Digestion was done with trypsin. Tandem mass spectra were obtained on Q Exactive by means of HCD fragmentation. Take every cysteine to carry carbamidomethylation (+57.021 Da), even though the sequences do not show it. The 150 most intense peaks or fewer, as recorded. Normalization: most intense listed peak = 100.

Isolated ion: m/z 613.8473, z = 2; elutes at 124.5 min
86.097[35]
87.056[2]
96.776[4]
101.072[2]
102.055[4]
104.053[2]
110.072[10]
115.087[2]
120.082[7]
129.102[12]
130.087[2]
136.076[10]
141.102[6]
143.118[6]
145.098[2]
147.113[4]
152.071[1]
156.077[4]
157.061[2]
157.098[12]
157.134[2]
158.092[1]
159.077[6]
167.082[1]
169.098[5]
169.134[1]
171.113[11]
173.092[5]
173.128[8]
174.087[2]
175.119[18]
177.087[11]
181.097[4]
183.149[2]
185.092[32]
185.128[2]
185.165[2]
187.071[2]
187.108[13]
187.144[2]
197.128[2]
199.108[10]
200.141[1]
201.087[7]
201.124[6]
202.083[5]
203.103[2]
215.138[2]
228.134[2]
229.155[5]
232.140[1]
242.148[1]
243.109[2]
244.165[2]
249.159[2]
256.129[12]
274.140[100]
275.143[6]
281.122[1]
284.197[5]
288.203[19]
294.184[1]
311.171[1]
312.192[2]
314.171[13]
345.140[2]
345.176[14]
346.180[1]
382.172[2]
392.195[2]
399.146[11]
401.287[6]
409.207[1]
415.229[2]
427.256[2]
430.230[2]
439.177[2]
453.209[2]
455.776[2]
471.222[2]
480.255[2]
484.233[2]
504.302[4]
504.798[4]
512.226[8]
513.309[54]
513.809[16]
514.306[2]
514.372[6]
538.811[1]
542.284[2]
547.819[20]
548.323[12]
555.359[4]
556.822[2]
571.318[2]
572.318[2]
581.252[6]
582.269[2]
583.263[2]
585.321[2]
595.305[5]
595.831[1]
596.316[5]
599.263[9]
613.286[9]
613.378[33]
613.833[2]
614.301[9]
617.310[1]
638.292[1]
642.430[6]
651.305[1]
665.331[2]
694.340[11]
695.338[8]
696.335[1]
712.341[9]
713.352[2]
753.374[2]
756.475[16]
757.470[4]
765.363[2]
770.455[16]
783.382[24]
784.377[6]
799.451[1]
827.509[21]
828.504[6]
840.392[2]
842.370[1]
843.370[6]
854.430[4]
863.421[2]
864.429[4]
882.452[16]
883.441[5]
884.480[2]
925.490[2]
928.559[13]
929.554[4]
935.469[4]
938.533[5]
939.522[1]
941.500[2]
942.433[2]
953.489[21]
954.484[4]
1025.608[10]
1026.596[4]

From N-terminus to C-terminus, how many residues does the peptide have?
The peptide is 12 residues long.

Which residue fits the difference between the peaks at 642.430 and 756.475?
Delta = 114.045; match: asparagine (N) (residue mass 114.043).

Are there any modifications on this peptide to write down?
None.

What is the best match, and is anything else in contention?
GGSPTANQLILR
Assignment confidence: 0.99

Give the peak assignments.
86.097 Imm-L/I, 87.056 a2, 101.072 Imm-Q, 158.092 y1-NH3, 174.087 a3, 175.119 y1, 202.083 b3, 281.122 b4-H2O, 288.203 y2, 382.172 b5-H2O, 401.287 y3, 453.209 b6-H2O, 455.776 y8-H2O++, 471.222 b6, 504.302 y9-H2O++, 504.798 y9-NH3++, 513.309 y9++, 513.809 y9++ M+1, 514.372 y4, 547.819 y10-H2O++, 548.323 y10-H2O++ M+1, 556.822 y10++, 642.430 y5, 756.475 y6, 827.509 y7, 928.559 y8, 1025.608 y9

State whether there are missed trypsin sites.
No missed sites.

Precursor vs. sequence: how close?
The computed m/z is 613.8462; the error is therefore +1.8 ppm.